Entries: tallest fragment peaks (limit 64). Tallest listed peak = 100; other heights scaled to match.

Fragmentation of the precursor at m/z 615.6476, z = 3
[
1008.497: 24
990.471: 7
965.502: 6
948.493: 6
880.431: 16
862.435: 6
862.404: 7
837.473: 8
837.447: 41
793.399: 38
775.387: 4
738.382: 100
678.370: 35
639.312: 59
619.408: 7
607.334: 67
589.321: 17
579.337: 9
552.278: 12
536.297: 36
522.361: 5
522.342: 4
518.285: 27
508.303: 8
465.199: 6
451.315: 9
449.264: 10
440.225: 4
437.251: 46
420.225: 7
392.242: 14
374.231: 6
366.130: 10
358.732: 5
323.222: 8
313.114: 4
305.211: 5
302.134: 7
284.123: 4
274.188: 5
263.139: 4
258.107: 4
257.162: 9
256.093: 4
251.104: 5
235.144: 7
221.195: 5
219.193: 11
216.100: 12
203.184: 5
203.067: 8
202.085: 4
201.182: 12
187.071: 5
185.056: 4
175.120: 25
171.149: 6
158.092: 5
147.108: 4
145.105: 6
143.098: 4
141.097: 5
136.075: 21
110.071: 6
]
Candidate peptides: {"(itraq8)-SGSAADSQVVSDYVR": 0.99}
Chemical formula: C70[13C]7H125N22[15N]O29; Theoretical neutral mass: 1843.9219 Da; Error: -0.5 ppm; Intensity explained: 84%; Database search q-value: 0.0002; Precursor neutral mass: 1843.921 Da; Order not shown by the fragments: none
Marked peaks: 175.120: y1 | 274.188: y2 | 437.251: y3 | 552.278: y4 | 639.312: y5 | 738.382: y6 | 837.447: y7 | 965.502: y8 | 392.242: b1 | 449.264: b2 | 536.297: b3 | 607.334: b4 | 678.370: b5 | 793.399: b6 | 880.431: b7 | 1008.497: b8 | 158.092: y1-NH3 | 257.162: y2-NH3 | 420.225: y3-NH3 | 948.493: y8-NH3 | 518.285: b3-H2O | 589.321: b4-H2O | 775.387: b6-H2O | 862.435: b7-H2O | 990.471: b8-H2O | 508.303: a3 | 579.337: a4 | 185.056: int(DS-H2O) | 187.071: int(AD) | 203.067: int(DS) | 216.100: int(SQ) | 235.144: int(YV-CO) | 258.107: int(AAD) | 263.139: int(YV) | 284.123: int(VSD-H2O) | 302.134: int(VSD) | 366.130: int(SDY) | 465.199: int(VSDY) | 136.075: immonium Y | 305.211: tag ion

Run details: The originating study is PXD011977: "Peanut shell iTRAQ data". Sample from Arachis hypogaea. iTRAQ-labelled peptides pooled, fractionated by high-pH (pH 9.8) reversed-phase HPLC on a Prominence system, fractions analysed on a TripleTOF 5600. Conditions of this sample: run type: fraction series; material: shell; extract: high-pH reversed-phase peptide fraction; itraq channels: mixed treatment conditions. Digestion of the proteins employed trypsin. The data come from TripleTOF 5600.